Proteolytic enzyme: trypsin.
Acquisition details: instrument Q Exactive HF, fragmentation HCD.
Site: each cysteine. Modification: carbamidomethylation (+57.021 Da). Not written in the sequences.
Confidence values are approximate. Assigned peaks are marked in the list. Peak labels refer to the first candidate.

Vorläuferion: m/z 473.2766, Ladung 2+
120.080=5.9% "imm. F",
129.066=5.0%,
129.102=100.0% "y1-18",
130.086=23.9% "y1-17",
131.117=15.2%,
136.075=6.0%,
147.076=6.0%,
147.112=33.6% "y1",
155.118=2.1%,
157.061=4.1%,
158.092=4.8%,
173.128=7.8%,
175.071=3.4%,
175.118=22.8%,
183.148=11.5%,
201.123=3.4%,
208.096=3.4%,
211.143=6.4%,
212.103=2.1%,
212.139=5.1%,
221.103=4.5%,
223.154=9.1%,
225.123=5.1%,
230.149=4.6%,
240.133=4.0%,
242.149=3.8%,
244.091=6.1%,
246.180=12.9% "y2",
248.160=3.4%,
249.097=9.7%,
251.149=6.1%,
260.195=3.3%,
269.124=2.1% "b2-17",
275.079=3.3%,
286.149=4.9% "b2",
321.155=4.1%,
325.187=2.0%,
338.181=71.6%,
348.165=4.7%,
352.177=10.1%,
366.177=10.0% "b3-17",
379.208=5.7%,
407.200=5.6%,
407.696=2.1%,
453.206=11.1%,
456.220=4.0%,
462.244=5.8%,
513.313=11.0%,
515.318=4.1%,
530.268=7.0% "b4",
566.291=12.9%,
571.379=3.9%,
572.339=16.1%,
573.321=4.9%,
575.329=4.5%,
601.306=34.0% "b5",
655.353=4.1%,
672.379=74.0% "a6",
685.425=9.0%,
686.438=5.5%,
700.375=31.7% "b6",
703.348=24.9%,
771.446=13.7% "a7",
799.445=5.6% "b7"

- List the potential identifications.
  REPFAVVK
Estimated confidence: 99%

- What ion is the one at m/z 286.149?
  m/z 286.149 is b2: the first 2 residues (RE), charge 1+.

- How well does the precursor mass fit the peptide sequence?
  Calculated m/z: 473.2795; error: -6.0 ppm.

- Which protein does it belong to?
  Activating molecule in BECN1-regulated autophagy protein 1 (Ambra1, A2AH22), residues 168 to 175.

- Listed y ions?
  y1 and y2.